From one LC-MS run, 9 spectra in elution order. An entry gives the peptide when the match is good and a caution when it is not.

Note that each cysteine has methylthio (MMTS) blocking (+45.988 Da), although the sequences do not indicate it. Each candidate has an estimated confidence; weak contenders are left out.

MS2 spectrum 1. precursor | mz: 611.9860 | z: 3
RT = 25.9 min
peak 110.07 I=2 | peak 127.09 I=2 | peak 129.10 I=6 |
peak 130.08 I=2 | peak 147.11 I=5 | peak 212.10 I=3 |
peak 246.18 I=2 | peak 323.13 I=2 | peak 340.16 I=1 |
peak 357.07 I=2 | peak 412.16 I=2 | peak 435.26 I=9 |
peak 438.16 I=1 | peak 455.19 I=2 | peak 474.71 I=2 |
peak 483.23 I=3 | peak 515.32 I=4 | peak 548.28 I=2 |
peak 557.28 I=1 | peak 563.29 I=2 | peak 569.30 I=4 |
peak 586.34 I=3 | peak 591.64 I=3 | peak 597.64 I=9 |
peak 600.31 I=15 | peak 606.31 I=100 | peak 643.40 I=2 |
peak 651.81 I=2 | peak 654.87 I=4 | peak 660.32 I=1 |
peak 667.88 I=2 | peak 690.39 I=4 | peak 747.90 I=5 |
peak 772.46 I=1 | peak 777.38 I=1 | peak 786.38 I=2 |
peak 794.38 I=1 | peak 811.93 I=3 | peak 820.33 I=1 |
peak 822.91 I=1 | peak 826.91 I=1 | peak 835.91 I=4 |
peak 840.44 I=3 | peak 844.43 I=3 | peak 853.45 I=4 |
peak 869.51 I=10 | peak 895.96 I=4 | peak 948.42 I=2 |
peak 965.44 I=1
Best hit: no reliable match

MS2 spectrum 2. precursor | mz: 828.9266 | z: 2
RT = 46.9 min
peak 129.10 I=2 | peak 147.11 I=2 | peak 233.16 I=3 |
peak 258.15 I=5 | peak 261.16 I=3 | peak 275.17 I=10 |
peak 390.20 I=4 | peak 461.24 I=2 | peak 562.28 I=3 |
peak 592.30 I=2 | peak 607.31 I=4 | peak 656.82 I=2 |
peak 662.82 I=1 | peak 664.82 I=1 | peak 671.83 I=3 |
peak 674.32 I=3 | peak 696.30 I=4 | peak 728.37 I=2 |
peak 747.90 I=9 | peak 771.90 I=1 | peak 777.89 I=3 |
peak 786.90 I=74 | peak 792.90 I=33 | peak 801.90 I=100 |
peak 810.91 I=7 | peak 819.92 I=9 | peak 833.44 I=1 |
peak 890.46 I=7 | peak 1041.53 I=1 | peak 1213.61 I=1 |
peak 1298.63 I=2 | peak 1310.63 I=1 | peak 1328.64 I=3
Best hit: no reliable match

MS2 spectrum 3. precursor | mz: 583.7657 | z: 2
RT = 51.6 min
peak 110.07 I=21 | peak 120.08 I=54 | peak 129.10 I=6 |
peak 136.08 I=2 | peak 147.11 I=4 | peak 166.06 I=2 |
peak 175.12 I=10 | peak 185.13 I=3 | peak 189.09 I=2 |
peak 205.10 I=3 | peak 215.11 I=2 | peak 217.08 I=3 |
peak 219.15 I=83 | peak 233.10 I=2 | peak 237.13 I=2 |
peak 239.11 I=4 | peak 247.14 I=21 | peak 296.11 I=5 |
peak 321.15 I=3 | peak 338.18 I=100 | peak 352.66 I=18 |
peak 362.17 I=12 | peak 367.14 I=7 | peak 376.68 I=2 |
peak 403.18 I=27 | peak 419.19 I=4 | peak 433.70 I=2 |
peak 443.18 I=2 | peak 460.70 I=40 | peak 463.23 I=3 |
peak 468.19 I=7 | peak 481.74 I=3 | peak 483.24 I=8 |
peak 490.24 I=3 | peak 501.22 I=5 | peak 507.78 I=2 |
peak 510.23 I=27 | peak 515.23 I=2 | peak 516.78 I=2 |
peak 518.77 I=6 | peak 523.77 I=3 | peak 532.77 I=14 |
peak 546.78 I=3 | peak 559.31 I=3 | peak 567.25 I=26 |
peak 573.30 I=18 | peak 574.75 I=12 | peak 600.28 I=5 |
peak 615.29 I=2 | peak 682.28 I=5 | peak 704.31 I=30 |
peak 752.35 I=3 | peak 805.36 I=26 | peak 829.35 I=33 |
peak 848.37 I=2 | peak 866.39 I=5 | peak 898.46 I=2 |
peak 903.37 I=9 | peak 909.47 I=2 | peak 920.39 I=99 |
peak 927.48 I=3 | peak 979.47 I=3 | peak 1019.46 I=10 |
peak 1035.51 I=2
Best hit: no confident match

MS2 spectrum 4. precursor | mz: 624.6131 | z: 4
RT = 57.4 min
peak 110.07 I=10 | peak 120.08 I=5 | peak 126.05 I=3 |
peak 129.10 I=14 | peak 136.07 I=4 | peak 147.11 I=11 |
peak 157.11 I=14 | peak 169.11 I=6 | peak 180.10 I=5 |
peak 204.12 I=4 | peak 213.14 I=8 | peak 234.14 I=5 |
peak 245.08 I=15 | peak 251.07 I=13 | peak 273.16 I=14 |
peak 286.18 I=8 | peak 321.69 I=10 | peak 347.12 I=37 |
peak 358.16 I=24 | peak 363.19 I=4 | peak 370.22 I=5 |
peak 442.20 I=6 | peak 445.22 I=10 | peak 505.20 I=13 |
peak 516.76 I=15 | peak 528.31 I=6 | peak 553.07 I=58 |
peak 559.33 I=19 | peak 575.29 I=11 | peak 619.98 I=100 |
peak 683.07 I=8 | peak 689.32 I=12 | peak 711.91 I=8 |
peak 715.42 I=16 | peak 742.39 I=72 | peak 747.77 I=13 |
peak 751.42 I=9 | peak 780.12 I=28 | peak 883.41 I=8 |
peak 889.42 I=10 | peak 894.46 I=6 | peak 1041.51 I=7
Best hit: unknown

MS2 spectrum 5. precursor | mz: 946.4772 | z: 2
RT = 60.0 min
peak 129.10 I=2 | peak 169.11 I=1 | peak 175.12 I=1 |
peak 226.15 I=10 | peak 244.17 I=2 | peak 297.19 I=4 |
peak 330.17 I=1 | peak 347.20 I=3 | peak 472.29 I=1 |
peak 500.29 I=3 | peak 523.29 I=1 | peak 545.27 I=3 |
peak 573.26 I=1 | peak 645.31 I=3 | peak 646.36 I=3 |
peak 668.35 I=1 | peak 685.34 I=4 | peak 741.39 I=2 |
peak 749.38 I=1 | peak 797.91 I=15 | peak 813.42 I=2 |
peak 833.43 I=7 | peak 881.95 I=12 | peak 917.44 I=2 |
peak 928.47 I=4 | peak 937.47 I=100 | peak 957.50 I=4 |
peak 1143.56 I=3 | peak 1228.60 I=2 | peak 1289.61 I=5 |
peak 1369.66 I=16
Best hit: no peptide assigned

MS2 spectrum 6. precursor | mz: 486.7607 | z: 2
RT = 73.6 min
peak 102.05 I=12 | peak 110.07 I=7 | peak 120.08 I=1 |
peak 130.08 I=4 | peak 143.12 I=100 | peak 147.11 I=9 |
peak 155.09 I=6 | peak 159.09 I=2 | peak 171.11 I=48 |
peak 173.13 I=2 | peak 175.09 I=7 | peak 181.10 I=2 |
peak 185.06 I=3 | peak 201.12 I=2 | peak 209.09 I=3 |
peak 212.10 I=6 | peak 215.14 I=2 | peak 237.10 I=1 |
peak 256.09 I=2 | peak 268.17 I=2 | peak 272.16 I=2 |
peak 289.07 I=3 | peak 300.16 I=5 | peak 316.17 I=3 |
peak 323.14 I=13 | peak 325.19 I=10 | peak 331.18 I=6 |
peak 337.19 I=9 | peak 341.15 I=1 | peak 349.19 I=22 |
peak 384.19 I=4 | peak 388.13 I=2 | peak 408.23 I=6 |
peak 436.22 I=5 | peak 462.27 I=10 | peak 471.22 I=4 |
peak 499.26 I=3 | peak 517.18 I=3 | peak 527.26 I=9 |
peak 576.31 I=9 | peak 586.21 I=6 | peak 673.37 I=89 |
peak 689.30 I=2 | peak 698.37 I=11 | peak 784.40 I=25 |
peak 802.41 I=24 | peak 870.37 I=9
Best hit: no reliable match

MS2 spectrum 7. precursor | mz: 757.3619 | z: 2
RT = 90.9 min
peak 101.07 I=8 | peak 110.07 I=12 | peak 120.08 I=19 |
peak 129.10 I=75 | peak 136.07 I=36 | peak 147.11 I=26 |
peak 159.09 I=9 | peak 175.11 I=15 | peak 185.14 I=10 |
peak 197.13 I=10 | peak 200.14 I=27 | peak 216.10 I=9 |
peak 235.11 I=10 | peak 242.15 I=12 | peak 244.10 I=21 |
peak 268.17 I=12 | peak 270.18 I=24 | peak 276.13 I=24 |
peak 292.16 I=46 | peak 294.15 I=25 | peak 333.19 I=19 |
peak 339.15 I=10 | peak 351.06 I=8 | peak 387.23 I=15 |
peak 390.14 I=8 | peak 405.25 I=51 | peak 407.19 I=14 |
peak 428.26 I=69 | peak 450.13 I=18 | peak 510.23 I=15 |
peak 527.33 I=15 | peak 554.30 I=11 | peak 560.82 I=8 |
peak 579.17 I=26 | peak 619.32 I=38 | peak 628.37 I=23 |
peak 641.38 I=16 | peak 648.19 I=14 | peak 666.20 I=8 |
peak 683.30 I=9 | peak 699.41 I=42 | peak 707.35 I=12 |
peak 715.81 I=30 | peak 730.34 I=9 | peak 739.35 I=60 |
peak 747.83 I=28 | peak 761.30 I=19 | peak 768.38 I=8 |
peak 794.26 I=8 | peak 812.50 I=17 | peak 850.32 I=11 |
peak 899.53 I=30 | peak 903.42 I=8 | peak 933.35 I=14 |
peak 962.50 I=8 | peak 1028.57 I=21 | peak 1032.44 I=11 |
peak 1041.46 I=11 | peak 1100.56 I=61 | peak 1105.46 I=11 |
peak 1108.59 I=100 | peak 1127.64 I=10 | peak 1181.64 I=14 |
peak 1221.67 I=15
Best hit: unknown

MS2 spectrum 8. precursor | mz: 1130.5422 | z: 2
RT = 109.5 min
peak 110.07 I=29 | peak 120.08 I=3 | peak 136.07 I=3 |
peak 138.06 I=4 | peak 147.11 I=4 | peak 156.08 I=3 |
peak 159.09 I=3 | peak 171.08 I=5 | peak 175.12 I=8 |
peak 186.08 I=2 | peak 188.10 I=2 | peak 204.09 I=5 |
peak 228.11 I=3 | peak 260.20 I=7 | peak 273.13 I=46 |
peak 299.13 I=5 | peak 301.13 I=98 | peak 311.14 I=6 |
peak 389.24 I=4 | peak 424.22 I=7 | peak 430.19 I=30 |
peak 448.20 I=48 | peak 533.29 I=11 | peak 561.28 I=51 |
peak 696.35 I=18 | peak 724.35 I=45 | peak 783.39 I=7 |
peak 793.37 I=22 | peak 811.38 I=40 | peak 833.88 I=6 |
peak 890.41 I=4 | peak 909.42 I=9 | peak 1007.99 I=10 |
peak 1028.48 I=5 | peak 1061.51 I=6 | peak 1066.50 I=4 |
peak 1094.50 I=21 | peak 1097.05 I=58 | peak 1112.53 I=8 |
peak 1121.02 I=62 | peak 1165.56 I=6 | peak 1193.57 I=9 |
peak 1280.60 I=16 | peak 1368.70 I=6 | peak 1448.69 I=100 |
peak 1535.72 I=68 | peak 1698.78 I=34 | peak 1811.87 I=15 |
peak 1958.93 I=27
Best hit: not identified

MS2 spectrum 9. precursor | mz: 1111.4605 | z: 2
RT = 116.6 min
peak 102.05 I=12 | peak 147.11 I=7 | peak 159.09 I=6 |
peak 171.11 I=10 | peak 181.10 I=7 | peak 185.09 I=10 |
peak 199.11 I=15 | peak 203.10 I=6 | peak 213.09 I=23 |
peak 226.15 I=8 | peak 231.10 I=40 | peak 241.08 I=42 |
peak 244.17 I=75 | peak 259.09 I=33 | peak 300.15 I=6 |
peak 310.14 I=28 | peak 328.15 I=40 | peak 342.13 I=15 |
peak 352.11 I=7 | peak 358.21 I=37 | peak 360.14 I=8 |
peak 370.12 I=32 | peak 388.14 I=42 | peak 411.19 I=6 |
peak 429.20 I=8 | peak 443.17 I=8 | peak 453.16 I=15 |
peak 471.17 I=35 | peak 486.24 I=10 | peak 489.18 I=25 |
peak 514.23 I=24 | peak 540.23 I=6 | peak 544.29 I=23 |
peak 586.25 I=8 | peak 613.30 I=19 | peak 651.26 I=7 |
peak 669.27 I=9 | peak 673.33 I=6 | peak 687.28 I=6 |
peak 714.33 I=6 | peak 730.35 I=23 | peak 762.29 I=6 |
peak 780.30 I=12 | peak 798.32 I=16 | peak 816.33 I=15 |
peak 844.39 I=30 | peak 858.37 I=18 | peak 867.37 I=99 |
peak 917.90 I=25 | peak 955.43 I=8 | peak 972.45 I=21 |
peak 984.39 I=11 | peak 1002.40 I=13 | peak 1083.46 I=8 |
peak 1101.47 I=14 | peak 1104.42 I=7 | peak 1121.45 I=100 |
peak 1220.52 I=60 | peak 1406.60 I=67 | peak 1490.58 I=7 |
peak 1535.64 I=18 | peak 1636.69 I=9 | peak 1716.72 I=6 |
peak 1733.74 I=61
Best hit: no confident match

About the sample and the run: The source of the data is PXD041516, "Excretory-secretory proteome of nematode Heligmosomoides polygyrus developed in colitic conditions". Biological source: Heligmosomoides polygyrus bakeri. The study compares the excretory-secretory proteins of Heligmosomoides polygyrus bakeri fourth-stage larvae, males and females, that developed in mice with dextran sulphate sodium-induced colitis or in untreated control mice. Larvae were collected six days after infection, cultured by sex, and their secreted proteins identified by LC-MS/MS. L4 larvae collected 6 days post infection, cultured in vitro by sex; excretory-secretory proteins trypsin digested; LC-MS/MS on LTQ Orbitrap Elite (HCD); Mascot search against NCBInr Nematoda. Sample details: material: excretory-secretory products; time: L4 stage (6 days post infection). Proteins were digested with trypsin. The mass spectrometer was LTQ Orbitrap Elite.